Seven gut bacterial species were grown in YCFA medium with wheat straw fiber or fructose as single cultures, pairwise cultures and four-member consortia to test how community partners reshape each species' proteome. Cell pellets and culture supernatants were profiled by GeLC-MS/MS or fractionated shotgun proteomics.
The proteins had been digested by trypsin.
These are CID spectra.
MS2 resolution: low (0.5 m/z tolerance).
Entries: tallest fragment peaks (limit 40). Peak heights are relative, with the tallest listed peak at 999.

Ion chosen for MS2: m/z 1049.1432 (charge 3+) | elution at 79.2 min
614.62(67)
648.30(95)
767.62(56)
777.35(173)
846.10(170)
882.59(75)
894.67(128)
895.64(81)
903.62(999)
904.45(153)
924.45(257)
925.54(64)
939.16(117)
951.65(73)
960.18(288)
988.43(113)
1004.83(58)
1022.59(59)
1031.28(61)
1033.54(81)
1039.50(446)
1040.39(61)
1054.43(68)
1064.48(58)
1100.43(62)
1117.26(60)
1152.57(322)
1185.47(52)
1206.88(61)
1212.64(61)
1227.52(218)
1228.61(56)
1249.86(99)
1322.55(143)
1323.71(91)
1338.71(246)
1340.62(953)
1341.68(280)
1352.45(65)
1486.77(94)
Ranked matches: {"VM(ox)VDESGDTNYLPGTLVSVLDFEDDNER": "probable"}
Modifications: oxidation on M2
Elemental formula: C133H205N33O53S
Monoisotopic mass: 3144.4081 Da
Matched intensity: 82%
Protein: DNA-directed RNA polymerase subunit beta' (rpoC, A0A1M5ZRN0)
Position in protein: 1087-1114
Protein's organism: Butyrivibrio fibrisolvens
Observed mass: 3144.408 Da
Ions assigned: y5+ (648.30); y6+ (777.35); y7+ (924.45); y8+ (1039.50); y9+ (1152.57); y11+ (1338.71); y16++ (903.62); y17++ (960.18); y21++ (1206.88); b10+ (1064.48); b11+ (1227.52); b12+ (1340.62); b23++ (1249.86); y16-H2O++ (894.67); b12-H2O+ (1322.55); b18-H2O++ (939.16); b19-H2O++ (988.43); b16-H2O++ or y15-H2O++ (846.10); y7+ isotope (925.54); y8+ isotope (1040.39); b11+ isotope (1228.61); b12-H2O+ isotope (1323.71); b12+ isotope (1341.68)